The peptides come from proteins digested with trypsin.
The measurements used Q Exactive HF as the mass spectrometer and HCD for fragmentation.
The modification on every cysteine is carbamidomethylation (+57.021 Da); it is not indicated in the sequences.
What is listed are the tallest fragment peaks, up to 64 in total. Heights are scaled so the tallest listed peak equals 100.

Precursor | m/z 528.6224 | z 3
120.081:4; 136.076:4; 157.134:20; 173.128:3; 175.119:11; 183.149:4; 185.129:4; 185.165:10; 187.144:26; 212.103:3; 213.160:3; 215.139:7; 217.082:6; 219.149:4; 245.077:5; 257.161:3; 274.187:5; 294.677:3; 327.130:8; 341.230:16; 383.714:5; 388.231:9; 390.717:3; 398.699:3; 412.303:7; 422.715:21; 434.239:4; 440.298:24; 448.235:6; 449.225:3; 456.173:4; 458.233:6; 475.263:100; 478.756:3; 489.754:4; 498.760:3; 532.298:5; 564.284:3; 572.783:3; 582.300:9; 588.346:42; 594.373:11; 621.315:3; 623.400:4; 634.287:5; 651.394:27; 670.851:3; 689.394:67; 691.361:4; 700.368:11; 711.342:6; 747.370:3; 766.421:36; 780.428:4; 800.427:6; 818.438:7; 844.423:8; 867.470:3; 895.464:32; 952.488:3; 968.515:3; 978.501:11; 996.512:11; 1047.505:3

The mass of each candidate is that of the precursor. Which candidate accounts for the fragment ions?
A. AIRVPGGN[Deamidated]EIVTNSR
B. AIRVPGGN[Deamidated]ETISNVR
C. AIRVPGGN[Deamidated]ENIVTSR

Answer: B, AIRVPGGN[Deamidated]ETISNVR. Matches (b and y ions) = 15 for A, 22 for B and 15 for C.

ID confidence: confident
Fragment ions: a2 at 157.134 | y1 at 175.119 | b2 at 185.129 | int. TI-CO at 187.144 | int. PGG at 212.103 | int. TI at 215.139 | int. N[Deamidated]E-CO at 217.082 | int. N[Deamidated]E at 245.077 | y2-NH3 at 257.161 | y2 at 274.187 | y5++ at 294.677 | int. PGGN[Deamidated] at 327.130 | b3 at 341.230 | b8++ at 383.714 | y3 at 388.231 | a4 at 412.303 | b4 at 440.298 | b9++ at 448.235 | int. PGGN[Deamidated]E at 456.173 | y4-NH3 at 458.233 | y4 at 475.263 | b10-H2O++ at 489.754 | b10++ at 498.760 | y11++ at 572.783 | y5 at 588.346 | b6 at 594.373 | a7 at 623.400 | b7 at 651.394 | y6 at 689.394 | y13-H2O++ at 691.361 | y13++ at 700.368 | b8 at 766.421 | y7-H2O at 800.427 | y7 at 818.438 | a9 at 867.470 | b9 at 895.464 | a10 at 968.515 | b10-H2O at 978.501 | b10 at 996.512 | y10 at 1047.505